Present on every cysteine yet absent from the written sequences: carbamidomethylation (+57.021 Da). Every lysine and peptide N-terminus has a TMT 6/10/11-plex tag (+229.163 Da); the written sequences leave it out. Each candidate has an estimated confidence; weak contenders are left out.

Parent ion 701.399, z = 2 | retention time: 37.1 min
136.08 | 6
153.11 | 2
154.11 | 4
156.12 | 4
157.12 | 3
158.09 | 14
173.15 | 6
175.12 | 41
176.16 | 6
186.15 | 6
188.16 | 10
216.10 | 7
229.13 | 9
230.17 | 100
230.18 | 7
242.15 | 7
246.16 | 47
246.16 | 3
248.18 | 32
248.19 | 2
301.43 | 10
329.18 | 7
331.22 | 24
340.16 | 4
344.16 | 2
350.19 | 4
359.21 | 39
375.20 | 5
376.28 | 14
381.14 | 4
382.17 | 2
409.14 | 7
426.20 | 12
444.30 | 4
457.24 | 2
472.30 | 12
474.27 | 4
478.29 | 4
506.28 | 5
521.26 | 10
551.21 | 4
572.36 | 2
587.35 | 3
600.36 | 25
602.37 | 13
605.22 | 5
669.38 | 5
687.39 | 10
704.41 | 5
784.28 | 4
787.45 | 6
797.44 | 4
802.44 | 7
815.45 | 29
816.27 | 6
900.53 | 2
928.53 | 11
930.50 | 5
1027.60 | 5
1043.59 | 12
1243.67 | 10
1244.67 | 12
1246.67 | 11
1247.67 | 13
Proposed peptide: ELQSQIVEAR
ID confidence: 0.99
Other possibilities: none in contention
Elemental formula: C57[13C]4H105N16[15N]O20; Cleavages seen: 9 of 9; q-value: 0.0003; Species: Mus musculus; Residues whose order the peaks leave open: none
Assigned peaks: 175.12: y1, 246.16: y2, 375.20: y3, 474.27: y4, 587.35: y5, 802.44: y7, 930.50: y8, 1043.59: y9, 359.21: b1, 472.30: b2, 600.36: b3, 687.39: b4, 815.45: b5, 928.53: b6, 1027.60: b7, 158.09: y1-NH3, 229.13: y2-NH3, 457.24: y4-NH3, 669.38: b4-H2O, 797.44: b5-H2O, 331.22: a1, 444.30: a2, 572.36: a3, 787.45: a5, 900.53: a6, 216.10: QS internal, 242.15: LQ internal, 329.18: LQS internal, 344.16: QSQ internal, 230.17: intact tag

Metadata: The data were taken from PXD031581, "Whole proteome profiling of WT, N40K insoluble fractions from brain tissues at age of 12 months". The sample derives from Mus musculus. Recorded for this sample: run type: fraction series; material: hippocampus; time: 12 months of age; extract: RIPA-insoluble fraction (8 M urea, 2% SDS); tmt mix: wild type and N40K transgenic; fraction: 29. Peptides were generated by digestion with trypsin. Fragment spectra were generated by HCD and measured on Q Exactive HF.